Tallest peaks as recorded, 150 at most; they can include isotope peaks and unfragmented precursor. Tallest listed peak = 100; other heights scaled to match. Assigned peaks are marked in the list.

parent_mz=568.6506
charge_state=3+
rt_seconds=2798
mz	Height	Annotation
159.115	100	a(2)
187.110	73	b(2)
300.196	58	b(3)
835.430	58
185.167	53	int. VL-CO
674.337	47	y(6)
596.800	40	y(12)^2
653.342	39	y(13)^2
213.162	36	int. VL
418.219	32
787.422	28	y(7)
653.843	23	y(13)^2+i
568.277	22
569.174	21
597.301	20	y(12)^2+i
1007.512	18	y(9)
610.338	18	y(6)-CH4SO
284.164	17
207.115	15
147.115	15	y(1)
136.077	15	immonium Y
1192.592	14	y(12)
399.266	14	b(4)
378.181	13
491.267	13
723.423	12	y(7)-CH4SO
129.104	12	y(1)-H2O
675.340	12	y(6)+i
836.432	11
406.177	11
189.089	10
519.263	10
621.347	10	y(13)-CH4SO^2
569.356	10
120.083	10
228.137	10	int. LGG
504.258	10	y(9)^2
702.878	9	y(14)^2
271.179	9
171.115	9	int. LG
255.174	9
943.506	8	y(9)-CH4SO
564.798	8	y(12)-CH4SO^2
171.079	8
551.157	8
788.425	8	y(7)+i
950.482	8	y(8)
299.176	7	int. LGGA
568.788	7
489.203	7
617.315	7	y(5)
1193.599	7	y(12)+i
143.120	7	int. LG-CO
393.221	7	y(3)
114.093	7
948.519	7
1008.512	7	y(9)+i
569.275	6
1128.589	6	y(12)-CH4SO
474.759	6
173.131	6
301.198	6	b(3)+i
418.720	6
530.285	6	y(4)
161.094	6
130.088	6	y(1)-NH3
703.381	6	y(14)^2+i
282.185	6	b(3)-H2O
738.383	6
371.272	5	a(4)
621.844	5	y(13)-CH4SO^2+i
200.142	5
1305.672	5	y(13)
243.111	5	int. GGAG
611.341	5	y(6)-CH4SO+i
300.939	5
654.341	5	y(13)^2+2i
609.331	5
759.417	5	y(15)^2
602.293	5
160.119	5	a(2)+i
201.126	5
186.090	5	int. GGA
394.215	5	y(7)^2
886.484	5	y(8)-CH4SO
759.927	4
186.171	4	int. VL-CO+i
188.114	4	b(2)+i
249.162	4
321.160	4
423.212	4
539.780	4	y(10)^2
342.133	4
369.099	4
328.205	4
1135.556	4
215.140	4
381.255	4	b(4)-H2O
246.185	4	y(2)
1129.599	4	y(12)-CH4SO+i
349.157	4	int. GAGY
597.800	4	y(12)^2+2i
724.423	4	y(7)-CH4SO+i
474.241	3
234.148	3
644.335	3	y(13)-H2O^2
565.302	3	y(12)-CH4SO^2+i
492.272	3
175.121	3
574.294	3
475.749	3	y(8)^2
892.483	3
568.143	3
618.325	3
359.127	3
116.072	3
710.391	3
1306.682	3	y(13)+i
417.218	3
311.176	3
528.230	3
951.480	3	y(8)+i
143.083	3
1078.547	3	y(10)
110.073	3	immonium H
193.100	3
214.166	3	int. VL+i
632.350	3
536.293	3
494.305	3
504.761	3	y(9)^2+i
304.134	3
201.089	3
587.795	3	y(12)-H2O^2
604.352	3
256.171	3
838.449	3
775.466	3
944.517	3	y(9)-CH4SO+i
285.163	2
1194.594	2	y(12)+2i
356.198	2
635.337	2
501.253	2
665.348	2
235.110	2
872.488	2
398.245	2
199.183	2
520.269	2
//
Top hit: SVLVLGGAGYIGSHM[Oxidation]VK
Confidence in the match: 0.99
Alternatives: none
Modifications: oxidation on M15
Error: +13.1 ppm
Bond coverage: 14 of 16
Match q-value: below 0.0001
Neutral mass: 1702.930 Da
Residues the ladder does not order: S1-V2
Looks chimeric with: STLPEDFISK (2+, m/z 568.80): b(2) = 189.09, y(2) = 234.15, y(4) = 494.31, y(5) = 609.33, y(7) = 835.43, y(8) = 948.52

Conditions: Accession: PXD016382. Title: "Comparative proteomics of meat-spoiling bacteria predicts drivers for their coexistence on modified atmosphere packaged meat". Experimental condition: material: bacterial cells; medium: meat simulation medium; time: exponential growth phase. Cleaved with trypsin. The spectra come from Q Exactive HF-X, and fragmentation was by HCD.